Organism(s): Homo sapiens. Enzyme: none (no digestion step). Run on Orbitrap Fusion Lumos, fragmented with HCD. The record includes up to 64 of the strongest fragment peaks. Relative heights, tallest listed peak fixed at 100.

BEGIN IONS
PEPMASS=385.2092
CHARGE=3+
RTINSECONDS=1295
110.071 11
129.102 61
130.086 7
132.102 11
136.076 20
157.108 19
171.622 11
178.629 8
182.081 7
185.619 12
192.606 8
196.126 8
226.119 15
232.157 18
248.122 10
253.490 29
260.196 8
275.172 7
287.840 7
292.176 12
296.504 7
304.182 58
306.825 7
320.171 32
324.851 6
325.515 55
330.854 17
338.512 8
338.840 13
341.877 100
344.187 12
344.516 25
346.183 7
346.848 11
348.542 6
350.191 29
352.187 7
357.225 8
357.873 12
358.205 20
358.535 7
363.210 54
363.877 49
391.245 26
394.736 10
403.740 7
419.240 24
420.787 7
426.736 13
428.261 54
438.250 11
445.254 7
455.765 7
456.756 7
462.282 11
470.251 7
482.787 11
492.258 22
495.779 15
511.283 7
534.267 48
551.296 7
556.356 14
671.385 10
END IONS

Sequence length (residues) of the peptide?
It has 9 residues.

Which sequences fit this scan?
  RYVDKARM(ox)V (0.99)

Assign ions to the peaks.
428.261 -> y4-CH4SO, 363.877 -> prec-CH4SO 3+, 534.267 -> b4, 320.171 -> b2, 391.245 -> a3, 419.240 -> b3, 492.258 -> y4, 136.076 -> Imm-Y, 556.356 -> y5-CH4SO, 292.176 -> a2, 671.385 -> y6-CH4SO, 357.225 -> y3-CH4SO, 445.254 -> b7 2+

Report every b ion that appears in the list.
b2, b3, b4 and b7.